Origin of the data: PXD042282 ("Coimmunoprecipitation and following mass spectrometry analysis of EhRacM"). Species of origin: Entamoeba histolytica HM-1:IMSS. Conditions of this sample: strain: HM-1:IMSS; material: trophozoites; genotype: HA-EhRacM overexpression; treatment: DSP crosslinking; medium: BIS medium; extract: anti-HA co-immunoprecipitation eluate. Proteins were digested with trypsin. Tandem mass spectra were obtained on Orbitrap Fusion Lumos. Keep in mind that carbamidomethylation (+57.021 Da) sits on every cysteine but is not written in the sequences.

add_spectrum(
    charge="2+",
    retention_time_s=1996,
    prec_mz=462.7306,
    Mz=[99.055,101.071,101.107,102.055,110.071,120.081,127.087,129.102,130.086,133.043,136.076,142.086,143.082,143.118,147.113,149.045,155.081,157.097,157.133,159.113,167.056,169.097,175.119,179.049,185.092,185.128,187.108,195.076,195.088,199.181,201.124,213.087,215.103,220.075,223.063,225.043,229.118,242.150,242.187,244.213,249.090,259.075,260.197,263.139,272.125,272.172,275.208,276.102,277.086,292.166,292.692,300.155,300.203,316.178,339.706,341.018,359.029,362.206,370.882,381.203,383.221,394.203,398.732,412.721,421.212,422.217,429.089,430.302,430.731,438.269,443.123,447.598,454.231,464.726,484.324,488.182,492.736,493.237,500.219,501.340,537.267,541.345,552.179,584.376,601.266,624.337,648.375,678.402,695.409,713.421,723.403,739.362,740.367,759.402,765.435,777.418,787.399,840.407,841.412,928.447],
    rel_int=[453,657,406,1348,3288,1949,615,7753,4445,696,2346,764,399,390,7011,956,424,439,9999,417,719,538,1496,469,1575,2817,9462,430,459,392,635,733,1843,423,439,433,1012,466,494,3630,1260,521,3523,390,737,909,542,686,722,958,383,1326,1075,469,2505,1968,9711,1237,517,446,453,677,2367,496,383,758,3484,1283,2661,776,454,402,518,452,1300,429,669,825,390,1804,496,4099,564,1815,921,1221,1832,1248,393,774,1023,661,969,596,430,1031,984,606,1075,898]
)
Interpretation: M[Oxidation]EM[Oxidation]AGILK
Confidence: secure, 99%
Other candidates: n/a
Formula: C38H69N9O13S2
Intensity explained: 29%
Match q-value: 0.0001
Source protein: Vacular protein sorting 33A, putative (EHI_135210, C4M107)
Protein positions: 832-839
Taxon: Entamoeba histolytica
Precursor neutral mass: 923.447 Da
Assignments: 147.113 y1, 260.197 y2, 430.302 y4, 501.340 y5, 648.375 y6, 777.418 y7, 277.086 b2, 552.179 b5, 129.102 y1-H2O, 130.086 y1-NH3, 242.187 y2-H2O, 584.376 y6-CH4SO, 316.178 y6-NH3++, 713.421 y7-CH4SO, 759.402 y7-H2O, 213.087 b2-CH4SO, 259.075 b2-H2O, 488.182 b5-CH4SO, 601.266 b6-CH4SO, 249.090 a2, 430.731 prec-CH4SO++, 101.107 K immonium, 102.055 E immonium